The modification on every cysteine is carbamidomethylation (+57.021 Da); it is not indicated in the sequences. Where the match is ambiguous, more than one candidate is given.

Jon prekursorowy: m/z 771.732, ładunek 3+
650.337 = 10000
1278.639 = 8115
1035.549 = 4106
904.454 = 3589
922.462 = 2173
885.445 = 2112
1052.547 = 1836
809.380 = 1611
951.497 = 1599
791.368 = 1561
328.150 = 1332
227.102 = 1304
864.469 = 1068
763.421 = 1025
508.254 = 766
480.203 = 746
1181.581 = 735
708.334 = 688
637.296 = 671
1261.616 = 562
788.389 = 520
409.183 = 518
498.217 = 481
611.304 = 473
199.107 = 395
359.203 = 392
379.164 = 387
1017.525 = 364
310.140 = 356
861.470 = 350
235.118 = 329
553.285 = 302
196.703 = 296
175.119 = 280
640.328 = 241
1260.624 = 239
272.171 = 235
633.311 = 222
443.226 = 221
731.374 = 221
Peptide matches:
#1 SSPHVEATIIPETSTIPGHSPR: 99%
Mods: none
Formula: C100H161N29O34
Cleavages seen: 17 of 21
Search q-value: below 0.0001
From protein: 3-isopropylmalate dehydratase (SMACR_01760, A0A8S8ZY95)
Protein positions: 485-506
Species: Sordaria macrospora
Observed mass: 2312.174 Da
Order taken from the database: S1-H4, G18-H19
Fragment ions: y1 175.12; y2 272.17; y3 359.20; y5 553.29; y6 650.34; y7 763.42; y8 864.47; y9 951.50; y10 1052.55; y11 1181.58; y12 1278.64; b4 409.18; b5 508.25; b6 637.30; b7 708.33; b8 809.38; b9 922.46; b10 1035.55; y6-NH3 633.31; y12-H2O 1260.62; y12-NH3 1261.62; b6-H2O²⁺ 310.14; b8-H2O 791.37; b9-H2O 904.45; b10-H2O 1017.53; PE-CO internal 199.11; PE internal 227.10; PH internal 235.12; PET internal 328.15

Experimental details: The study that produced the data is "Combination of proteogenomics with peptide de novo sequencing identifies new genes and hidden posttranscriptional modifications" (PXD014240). The sample was obtained from Sordaria macrospora. Recorded for this sample: strain: R19027 (wild type); genotype: wild type; genome: PRJNA391581; material: mycelium; time: 7 days; medium: BMM liquid medium; method: trypsin digestion, pH 8. The proteins were cleaved with trypsin.